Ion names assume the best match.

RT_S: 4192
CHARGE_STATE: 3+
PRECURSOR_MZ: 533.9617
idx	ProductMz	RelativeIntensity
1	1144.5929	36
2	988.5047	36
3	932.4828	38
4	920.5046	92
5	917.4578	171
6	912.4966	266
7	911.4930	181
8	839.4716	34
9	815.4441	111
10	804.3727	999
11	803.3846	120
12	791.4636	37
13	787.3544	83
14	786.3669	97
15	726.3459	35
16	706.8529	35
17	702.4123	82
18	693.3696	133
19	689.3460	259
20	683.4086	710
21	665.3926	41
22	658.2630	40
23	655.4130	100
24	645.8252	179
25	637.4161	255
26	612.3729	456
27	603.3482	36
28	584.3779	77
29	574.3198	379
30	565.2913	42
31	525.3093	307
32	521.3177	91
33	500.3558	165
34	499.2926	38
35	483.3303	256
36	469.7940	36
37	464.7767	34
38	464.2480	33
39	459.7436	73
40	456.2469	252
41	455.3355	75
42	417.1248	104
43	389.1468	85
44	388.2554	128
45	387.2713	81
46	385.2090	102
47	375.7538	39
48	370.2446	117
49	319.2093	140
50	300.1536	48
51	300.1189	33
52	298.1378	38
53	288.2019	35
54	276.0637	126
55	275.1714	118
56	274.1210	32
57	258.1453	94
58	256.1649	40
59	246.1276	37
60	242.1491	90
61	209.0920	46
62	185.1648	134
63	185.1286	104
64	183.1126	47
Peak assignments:
| m/z | ion |
|---|---|
| 804.3727 | y7 |
| 683.4086 | b7 |
| 612.3729 | b6 |
| 574.3198 | y5 |
| 689.3460 | y6 |
| 483.3303 | b5 |
| 917.4578 | y8 |
| 388.2554 | y3 |
| 275.1714 | y2 |
| 370.2446 | b4 |
| 185.1286 | internal AI |
| 417.1248 | internal N(deam)DGE |
| 385.2090 | internal AAIE |
| 655.4130 | a7 |
| 786.3669 | y7-H2O |
| 258.1453 | y2-NH3 |
| 242.1491 | internal LQ |
| 787.3544 | y7-NH3 |
| 584.3779 | a6 |
| 455.3355 | a5 |
| 300.1536 | internal ALN(deam) |
| 665.3926 | b7-H2O |
| 256.1649 | internal AAI |
| 499.2926 | y4-H2O |
Candidate sequences:
1) KVAAIEALN(deam)DGELQK 99%
Mods: deamidation on N9
Molecular formula: C69H118N18O25
Calculated monoisotopic mass: 1598.8516 Da
Intensity explained: 56%
Cleavages seen: 9 of 14
Observed mass: 1598.863 Da

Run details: The sample was prepared from Homo sapiens. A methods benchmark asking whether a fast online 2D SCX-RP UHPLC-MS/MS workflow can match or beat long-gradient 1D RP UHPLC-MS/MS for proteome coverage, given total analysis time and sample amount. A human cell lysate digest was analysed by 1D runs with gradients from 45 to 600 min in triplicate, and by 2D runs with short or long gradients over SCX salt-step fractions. Recorded for this sample: run type: fraction series; material: cell lysate tryptic digest; method: 2D SCX-RP UHPLC-MS/MS, long gradients; fraction: SCX 50 mM salt step. Proteins were proteolysed with trypsin. Fragmentation: HCD.